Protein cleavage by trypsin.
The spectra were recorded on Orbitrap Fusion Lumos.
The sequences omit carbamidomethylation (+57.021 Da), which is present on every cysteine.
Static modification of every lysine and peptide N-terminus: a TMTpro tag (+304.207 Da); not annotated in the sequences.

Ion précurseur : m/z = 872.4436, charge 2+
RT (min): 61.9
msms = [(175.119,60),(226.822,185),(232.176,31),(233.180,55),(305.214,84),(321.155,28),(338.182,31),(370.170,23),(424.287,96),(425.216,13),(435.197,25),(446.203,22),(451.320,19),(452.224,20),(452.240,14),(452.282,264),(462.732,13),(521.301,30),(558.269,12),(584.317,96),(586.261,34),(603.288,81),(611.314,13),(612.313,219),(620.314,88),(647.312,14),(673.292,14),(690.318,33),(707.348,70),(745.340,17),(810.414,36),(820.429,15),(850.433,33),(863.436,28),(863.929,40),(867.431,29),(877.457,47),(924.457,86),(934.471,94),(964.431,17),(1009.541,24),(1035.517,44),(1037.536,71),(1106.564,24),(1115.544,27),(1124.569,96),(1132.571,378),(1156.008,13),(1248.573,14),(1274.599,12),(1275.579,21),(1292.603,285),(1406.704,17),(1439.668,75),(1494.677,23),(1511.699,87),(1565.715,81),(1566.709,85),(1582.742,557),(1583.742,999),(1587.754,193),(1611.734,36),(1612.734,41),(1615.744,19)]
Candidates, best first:
* FCPTGGISPANYR: 99%
Mods: only the fixed ones; Chemical formula: C71[13C]7H119N19[15N]2O22S; Calculated mass: 1742.8735 Da; Mass error: -0.5 ppm; Backbone bonds with an ion: 11 of 12; Neutral mass: 1742.873 Da
Fragment ions: 175.119 y1, 305.214 whole tag, 321.155 y2-NH3, 338.182 y2, 370.170 SPAN internal, 424.287 a1, 435.197 y3-NH3, 446.203 PANY internal, 452.224 y3, 452.282 b1, 584.317 a2, 603.288 y5-NH3, 612.313 b2, 620.314 y5, 690.318 y6-NH3, 707.348 y6, 810.414 b4, 820.429 y7, 863.436 prec-H2O++, 863.929 prec-NH3++, 867.431 b5, 877.457 y8, 924.457 b6, 934.471 y9, 1009.541 a7, 1035.517 y10, 1037.536 b7, 1106.564 b8-H2O, 1115.544 y11-NH3, 1124.569 b8, 1132.571 y11, 1274.599 y12-H2O, 1275.579 y12-NH3, 1292.603 y12, 1406.704 b11